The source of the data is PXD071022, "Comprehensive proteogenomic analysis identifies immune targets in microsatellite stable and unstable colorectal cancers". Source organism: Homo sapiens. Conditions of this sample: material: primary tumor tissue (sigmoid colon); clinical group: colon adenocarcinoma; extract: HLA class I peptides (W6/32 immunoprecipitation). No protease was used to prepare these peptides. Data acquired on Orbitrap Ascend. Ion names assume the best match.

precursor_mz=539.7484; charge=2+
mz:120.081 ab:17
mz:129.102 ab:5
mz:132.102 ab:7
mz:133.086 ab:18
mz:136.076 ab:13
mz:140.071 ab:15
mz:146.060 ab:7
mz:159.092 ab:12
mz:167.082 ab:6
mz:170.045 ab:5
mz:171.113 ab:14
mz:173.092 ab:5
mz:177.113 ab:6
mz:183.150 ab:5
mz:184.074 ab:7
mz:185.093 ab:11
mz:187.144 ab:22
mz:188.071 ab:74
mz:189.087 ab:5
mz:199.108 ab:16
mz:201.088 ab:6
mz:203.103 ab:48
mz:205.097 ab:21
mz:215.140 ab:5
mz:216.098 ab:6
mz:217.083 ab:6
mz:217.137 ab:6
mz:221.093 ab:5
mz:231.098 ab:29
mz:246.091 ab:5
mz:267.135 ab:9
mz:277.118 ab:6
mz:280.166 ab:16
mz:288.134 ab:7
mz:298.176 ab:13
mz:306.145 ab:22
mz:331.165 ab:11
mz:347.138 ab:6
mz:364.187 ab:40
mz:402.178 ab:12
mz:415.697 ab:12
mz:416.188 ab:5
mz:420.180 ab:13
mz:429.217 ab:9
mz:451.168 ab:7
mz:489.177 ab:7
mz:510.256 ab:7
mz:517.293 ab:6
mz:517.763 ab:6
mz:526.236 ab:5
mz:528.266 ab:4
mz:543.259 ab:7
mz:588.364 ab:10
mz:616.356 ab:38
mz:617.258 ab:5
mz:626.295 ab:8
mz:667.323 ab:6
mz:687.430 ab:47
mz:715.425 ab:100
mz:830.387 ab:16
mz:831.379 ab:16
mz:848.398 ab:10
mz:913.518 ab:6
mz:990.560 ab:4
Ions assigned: 205.097 [y1], 306.145 [y2], 848.398 [y7], 231.098 [b2], 528.266 [b5], 288.134 [y2-H2O], 402.178 [y3-H2O], 830.387 [y7-H2O], 510.256 [b5-H2O], 203.103 [a2], 280.166 [internal-PSI-H2O], 298.176 [internal-PSI], 347.138 [internal-MNT], 429.217 [internal-PSIM], 543.259 [internal-PSIMN], 159.092 [imm. W]
First choice: TEPSIMNTW
Assignment confidence: high, 99%
Theoretical neutral mass: 1077.4801 Da
Precursor error: +2.0 ppm
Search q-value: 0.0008
Protein's organism: Homo sapiens
Order not shown by the fragments: T1-E2, P3-I5, M6-N7